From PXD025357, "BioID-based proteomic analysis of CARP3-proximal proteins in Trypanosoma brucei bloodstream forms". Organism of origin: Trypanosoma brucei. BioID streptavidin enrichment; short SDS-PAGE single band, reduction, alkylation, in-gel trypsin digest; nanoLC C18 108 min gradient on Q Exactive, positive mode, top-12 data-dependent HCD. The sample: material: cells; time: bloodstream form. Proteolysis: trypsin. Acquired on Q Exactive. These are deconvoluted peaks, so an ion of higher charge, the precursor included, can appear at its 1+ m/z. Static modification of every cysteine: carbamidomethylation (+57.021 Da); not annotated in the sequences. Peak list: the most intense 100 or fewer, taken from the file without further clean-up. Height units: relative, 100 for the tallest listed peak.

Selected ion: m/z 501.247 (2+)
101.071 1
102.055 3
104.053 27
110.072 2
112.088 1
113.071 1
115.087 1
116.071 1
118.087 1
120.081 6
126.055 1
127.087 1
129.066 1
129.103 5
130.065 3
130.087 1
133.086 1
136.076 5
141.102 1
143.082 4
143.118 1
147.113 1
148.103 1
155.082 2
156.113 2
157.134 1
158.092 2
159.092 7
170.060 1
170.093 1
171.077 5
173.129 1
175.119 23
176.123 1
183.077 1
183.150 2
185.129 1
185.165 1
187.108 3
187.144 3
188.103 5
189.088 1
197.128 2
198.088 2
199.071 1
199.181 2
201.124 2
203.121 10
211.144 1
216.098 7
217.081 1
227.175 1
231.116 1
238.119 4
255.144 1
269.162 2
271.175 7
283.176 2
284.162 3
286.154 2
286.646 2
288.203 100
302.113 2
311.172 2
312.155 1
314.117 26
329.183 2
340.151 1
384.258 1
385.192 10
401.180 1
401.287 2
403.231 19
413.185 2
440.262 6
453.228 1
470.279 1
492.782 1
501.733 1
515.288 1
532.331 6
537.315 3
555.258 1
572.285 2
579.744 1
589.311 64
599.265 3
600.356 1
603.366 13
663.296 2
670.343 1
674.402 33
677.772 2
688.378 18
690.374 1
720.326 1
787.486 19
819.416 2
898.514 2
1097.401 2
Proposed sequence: (-17.03)-QAMVWDIR
Estimated probability: 0.99
Formula: C45H68N12O12S
Matched intensity: 63%
Bonds covered: 6 of 7
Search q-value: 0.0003
From protein: Coronin (Tb08.28F14.610, Q57W63)
Taxon: Trypanosoma brucei
Precursor neutral mass: 1000.479 Da
Order not shown by the fragments: Q1-A2
What each peak is: Imm-Q at 101.07 | Imm-M at 104.05 | Imm-R-NH3 at 112.09 | a2 at 155.08 | y1-NH3 at 158.09 | Imm-W at 159.09 | y1 at 175.12 | y1+i at 176.12 | b2 at 183.08 | int. MV-CO at 203.12 | int. MV at 231.12 | y2-NH3 at 271.18 | y4-H2O²⁺ at 286.15 | y4-NH3²⁺ at 286.65 | y2 at 288.20 | int. WD at 302.11 | b3 at 314.12 | a4 at 385.19 | int. VWD at 401.18 | y3 at 403.23 | b4 at 413.19 | y4-NH3 at 572.29 | y4 at 589.31 | b5 at 599.27 | y5 at 688.38 | y6 at 819.42